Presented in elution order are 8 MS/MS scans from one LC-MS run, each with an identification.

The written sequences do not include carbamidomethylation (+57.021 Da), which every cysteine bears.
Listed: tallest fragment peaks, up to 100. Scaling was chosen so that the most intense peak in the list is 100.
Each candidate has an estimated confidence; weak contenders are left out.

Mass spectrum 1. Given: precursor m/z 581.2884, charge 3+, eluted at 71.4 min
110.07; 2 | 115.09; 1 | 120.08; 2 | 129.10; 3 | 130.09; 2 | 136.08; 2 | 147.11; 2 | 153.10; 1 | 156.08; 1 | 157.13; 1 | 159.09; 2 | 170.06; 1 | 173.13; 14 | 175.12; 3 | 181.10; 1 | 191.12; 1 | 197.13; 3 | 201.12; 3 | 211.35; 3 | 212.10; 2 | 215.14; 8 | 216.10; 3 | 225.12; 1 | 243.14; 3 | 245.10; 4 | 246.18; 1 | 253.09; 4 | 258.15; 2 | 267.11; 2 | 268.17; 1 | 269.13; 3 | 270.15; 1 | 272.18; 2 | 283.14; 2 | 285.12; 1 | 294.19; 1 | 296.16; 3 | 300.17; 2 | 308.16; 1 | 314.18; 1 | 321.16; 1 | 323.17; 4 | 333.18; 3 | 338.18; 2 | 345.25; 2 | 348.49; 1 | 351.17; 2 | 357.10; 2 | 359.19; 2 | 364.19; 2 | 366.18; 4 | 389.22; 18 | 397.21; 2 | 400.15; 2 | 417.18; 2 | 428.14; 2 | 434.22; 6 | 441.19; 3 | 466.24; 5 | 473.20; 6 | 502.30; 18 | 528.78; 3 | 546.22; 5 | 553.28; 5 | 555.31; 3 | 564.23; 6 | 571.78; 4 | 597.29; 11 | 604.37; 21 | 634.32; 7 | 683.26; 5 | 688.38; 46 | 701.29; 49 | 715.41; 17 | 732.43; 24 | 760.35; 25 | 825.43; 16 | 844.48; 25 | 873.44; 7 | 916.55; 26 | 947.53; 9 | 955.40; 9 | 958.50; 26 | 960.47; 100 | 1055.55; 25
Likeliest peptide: AAVDDGSAPNGVWIGGQK (confidence 0.90)
Formula: C75H116N22O26
Precursor error: +0.1 ppm
Order not fixed by the main ion series: A1-A8, G15-Q17
Fragment assignments: a2 = 115.09; y1-H2O = 129.10; y1-NH3 = 130.09; y1 = 147.11; immonium W = 159.09; internal GSA = 216.10; y5-NH3²⁺ = 243.14; y2-NH3 = 258.15; internal PNG = 269.13; internal APN = 283.14; y4 = 389.22; y5 = 502.30; y6 = 688.38; y8 = 844.48; b11 = 955.40; y9 = 958.50; y10 = 1055.55
Likely co-fragmented peptide: SISLYYTGEK, charge 2, m/z 580.80; its peaks: b2 = 201.12; y3 = 333.18; y4 = 434.22; y5 = 597.29; y6 = 760.35; y7 = 873.44; y8 = 960.47

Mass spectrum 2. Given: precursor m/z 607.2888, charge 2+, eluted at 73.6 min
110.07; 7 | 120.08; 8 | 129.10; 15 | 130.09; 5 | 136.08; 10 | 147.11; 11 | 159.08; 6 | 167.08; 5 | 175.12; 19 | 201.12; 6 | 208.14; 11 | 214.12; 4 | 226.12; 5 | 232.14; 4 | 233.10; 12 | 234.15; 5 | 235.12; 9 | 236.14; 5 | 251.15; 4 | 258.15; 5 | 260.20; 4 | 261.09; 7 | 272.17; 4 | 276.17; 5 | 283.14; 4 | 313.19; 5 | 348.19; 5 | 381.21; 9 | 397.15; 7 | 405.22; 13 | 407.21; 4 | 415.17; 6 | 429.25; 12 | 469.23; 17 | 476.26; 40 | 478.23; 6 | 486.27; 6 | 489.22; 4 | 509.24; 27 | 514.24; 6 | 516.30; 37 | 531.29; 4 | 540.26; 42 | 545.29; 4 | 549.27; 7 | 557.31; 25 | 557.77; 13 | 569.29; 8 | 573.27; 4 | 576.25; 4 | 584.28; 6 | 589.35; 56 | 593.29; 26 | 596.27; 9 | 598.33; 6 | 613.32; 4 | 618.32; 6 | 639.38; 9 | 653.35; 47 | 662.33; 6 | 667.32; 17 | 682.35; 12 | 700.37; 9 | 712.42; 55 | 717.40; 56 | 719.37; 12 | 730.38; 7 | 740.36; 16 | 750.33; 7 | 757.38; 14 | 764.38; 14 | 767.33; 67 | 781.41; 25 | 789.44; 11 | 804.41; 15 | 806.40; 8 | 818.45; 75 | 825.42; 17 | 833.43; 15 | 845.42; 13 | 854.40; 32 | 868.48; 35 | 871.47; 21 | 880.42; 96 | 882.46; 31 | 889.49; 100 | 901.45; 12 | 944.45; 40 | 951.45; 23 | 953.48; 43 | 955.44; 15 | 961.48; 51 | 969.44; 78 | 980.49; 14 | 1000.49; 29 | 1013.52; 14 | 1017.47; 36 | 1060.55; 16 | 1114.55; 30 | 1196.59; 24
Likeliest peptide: EMATQLAFM(+15.99)R (confidence 0.90)
Formula: C51H84N14O16S2
Precursor error: -0.1 ppm
Order not fixed by the main ion series: E1-M2, F8-M9
Fragment assignments: immonium F = 120.08; y1 = 175.12; a2 = 233.10; b2 = 261.09; y3-CH4SO = 405.22; b4-H2O = 415.17; y3 = 469.23; y4-CH4SO = 476.26; y4 = 540.26; y5 = 653.35; y6-CH4SO = 717.40; y6-NH3 = 764.38; y6 = 781.41; y7-CH4SO = 818.45; y7 = 882.46; y8-CH4SO = 889.49; y8 = 953.48

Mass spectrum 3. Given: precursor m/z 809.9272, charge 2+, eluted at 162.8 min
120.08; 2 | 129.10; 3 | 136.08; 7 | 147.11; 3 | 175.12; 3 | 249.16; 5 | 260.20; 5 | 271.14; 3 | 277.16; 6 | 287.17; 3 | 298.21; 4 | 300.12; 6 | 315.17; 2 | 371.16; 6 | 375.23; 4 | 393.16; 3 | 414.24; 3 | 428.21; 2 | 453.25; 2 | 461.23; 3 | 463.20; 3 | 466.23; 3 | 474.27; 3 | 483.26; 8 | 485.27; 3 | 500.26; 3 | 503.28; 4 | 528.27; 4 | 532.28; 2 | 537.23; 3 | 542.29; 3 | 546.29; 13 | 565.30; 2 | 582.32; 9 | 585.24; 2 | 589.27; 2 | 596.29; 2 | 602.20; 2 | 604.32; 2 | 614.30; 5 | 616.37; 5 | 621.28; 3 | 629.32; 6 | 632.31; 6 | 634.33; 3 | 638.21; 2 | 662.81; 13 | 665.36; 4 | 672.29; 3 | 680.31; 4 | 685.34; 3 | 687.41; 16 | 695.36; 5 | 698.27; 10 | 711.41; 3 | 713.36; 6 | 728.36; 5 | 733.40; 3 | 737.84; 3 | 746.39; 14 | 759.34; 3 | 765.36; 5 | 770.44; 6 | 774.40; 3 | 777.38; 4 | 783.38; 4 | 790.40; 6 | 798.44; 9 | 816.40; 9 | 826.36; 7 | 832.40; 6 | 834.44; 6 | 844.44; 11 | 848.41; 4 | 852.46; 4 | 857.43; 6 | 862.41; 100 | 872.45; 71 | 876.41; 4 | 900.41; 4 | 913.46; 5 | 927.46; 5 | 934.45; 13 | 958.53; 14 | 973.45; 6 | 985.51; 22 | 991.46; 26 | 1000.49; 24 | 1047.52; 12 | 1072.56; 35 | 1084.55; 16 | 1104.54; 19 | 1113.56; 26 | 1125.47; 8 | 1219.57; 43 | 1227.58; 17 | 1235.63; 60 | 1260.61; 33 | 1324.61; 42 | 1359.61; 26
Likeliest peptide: AAAGIYSLPSVDELGR (confidence 0.95)
Formula: C71H115N19O24
Precursor error: +2.2 ppm
Order not fixed by the main ion series: A2-G4, P9-D12, E13-G15
Fragment assignments: immonium Y = 136.08; y1 = 175.12; b4 = 271.14; y8-NH3²⁺ = 428.21; y4 = 474.27; y10-NH3²⁺ = 528.27; b7 = 634.33; y15²⁺ = 774.40; y8 = 872.45; y9 = 985.51; y10 = 1072.56; y11 = 1235.63

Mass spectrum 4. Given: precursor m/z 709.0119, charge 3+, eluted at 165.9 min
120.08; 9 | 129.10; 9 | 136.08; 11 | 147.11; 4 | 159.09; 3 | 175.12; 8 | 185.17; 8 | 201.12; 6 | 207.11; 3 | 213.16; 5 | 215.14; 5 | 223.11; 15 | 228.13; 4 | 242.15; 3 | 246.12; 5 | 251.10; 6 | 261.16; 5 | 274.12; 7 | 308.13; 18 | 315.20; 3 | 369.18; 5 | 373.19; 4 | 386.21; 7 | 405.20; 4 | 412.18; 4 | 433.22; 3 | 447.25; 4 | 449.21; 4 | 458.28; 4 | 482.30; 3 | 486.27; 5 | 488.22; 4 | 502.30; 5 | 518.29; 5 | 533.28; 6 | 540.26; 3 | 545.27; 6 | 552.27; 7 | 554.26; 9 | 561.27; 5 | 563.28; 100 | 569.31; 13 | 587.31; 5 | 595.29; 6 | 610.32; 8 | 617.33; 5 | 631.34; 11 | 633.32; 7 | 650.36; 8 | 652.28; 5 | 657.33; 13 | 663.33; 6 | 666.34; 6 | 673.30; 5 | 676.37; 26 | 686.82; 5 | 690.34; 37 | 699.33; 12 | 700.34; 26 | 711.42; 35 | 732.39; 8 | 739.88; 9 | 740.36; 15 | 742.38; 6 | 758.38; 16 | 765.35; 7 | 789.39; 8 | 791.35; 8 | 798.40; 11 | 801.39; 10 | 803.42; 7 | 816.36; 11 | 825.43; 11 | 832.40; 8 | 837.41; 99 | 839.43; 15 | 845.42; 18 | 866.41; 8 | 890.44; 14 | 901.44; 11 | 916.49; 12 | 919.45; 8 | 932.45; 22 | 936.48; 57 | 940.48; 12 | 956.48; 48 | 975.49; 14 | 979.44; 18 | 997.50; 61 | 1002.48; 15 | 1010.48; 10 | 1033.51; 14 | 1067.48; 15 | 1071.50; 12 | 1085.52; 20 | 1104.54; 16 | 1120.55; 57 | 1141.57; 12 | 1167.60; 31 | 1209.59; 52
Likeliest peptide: GVLAAYDDTVTEMQEVQQK (confidence 0.90)
Formula: C90H145N23O34S
Precursor error: +4.4 ppm
Order not fixed by the main ion series: G1-D7, D8-V10, T11-E12, M13-Q14, V16-Q18
Fragment assignments: a2 = 129.10; immonium Y = 136.08; y1 = 147.11; y3-NH3 = 386.21; y4 = 502.30; y5 = 631.34; b7 = 690.34; y6-NH3 = 742.38; y7 = 890.44; y8-NH3 = 1002.48; y9 = 1120.55

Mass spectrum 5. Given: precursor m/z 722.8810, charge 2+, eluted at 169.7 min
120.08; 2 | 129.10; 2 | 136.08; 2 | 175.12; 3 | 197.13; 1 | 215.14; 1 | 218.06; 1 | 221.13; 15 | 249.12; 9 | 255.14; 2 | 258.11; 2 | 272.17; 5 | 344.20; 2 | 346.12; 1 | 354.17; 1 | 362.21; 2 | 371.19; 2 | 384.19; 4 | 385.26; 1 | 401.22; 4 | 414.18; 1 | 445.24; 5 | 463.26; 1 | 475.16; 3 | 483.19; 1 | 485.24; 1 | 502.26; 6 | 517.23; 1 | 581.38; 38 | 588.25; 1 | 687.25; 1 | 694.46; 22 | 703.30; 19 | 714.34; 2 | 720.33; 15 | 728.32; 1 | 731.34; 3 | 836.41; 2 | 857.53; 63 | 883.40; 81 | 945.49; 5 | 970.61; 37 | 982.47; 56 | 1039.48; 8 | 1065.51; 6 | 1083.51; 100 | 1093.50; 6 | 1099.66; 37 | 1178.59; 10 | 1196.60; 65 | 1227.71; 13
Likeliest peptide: GCQELYLPVIPR (confidence 0.90)
Formula: C65H105N17O18S
Precursor error: -4.8 ppm
Order not fixed by the main ion series: G1-C2, P8-V9
Fragment assignments: immonium Y = 136.08; y1 = 175.12; b2 = 218.06; y2-NH3 = 255.14; y2 = 272.17; b3 = 346.12; internal QEL = 371.19; y3 = 385.26; b4 = 475.16; y5 = 581.38; b5 = 588.25; y6 = 694.46; y7 = 857.53; y8 = 970.61; y9 = 1099.66; y10 = 1227.71

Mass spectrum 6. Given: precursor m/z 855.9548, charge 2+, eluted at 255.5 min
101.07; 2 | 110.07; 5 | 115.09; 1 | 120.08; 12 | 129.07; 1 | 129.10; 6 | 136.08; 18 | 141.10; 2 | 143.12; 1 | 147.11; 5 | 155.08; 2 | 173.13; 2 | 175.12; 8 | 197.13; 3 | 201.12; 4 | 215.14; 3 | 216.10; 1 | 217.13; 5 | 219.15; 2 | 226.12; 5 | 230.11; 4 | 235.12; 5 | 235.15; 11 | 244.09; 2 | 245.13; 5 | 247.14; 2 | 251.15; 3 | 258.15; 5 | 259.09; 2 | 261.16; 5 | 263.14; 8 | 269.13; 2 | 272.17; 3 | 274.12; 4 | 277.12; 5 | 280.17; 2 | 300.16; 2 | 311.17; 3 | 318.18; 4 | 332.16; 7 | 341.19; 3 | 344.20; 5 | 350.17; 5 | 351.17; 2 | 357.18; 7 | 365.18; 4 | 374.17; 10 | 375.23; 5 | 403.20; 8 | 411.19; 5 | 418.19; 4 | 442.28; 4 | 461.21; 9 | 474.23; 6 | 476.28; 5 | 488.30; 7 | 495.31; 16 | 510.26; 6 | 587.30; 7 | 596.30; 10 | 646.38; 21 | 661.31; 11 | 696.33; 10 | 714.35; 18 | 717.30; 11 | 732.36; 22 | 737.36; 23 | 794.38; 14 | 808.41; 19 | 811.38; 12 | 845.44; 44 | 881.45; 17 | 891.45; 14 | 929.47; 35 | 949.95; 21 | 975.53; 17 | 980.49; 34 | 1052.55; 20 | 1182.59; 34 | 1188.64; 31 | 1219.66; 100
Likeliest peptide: YVSAAPFESLSAIIDK (confidence 0.99)
Formula: C79H123N17O25
Precursor error: +4.3 ppm
Order not fixed by the main ion series: Y1-V2, P6-F7, E8-L10, S11-A12, I14-D15
Fragment assignments: immonium F = 120.08; y1-H2O = 129.10; immonium Y = 136.08; y1 = 147.11; internal SAA = 230.11; a2 = 235.15; b2-H2O = 245.13; internal VSA = 258.15; b2 = 263.14; b3-H2O = 332.16; b3 = 350.17; internal PFE = 374.17; y3 = 375.23; b4-H2O = 403.20; b5-H2O = 474.23; y4 = 488.30; y6 = 646.38; y9 = 975.53; y11 = 1219.66

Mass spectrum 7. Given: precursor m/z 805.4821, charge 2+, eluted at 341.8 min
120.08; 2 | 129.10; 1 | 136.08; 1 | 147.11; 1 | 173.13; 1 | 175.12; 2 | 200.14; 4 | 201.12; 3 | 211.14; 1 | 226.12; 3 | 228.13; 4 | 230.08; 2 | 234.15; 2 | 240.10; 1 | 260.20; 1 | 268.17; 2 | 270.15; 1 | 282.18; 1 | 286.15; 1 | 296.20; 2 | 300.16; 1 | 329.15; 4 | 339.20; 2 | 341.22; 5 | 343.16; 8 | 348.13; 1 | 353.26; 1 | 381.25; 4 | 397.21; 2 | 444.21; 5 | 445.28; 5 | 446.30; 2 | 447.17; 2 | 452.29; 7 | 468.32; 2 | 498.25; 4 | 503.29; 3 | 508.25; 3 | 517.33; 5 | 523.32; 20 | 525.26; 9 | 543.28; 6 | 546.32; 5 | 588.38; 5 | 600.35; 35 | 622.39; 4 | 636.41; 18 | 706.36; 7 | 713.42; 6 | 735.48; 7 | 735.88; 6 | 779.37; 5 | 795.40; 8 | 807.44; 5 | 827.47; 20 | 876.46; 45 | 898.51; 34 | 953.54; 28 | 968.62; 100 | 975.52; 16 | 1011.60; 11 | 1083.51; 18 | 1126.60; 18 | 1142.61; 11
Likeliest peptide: VTLNDVPAVLAALVSK (confidence 0.99)
Formula: C73H128N18O22
Precursor error: +2.8 ppm
Order not fixed by the main ion series: V1-T2, L3-D5, P7-A11, L13-V14
Fragment assignments: y1-H2O = 129.10; y1 = 147.11; a2 = 173.13; b2 = 201.12; y2 = 234.15; internal VPA = 268.17; b3-H2O = 296.20; internal NDV = 329.15; internal LND = 343.16; internal PAVL = 381.25; internal TLND = 444.21; y4 = 446.30; internal PAVLA = 452.29; y5 = 517.33; internal PAVLAA = 523.32; b5-H2O = 525.26; b5 = 543.28; y10 = 968.62

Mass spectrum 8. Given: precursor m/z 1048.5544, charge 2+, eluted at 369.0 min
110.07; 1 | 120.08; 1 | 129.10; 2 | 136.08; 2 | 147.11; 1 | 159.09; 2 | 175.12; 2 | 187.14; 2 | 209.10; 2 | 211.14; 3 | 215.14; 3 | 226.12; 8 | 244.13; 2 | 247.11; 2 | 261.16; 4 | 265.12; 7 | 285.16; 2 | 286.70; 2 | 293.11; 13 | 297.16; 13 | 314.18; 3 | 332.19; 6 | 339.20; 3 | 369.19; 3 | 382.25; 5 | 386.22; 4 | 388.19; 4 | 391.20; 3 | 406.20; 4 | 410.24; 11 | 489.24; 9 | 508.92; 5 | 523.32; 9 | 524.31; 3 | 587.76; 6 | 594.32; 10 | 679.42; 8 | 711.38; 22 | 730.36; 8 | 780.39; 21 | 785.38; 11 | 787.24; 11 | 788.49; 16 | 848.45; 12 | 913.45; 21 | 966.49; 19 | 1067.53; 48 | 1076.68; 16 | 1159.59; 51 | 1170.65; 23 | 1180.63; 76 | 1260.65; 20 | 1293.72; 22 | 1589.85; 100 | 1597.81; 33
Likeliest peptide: EYLTPQAILTSVADYVANK (confidence 0.99)
Formula: C95H150N22O31
Precursor error: +5.0 ppm
Order not fixed by the main ion series: E1-Y2, P5-A7, S11-V12, A13-D14, Y15-V16
Fragment assignments: y1-H2O = 129.10; immonium Y = 136.08; y1 = 147.11; internal LT-CO = 187.14; internal LT = 215.14; internal PQ = 226.12; y2-NH3 = 244.13; y2 = 261.16; a2 = 265.12; internal VAN = 285.16; b2 = 293.11; internal PQA = 297.16; y3-H2O = 314.18; y3 = 332.19; b3-H2O = 388.19; b3 = 406.20; internal PQAI = 410.24; b4-H2O = 489.24; internal PQAIL = 523.32; y5 = 594.32; y7 = 780.39; b7-H2O = 785.38; y9 = 966.49; y10 = 1067.53; y11 = 1180.63; y12 = 1293.72; y15 = 1589.85

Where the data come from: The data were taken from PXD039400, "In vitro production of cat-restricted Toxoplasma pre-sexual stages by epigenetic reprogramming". Organisms in this study: Homo sapiens and Toxoplasma gondii RH. Experimental condition: strain: RH AP2XII-1 mAID / AP2XI-2 mAID; material: infected human foreskin fibroblast cells; genotype: AP2XII-1 and AP2XI-2 conditional double knockdown (auxin-inducible degron); treatment: indole-3-acetic acid (AP2 depletion); time: 48 h; medium: DMEM with 10% fetal bovine serum. Cleaved with trypsin. Instrument = Q Exactive HF.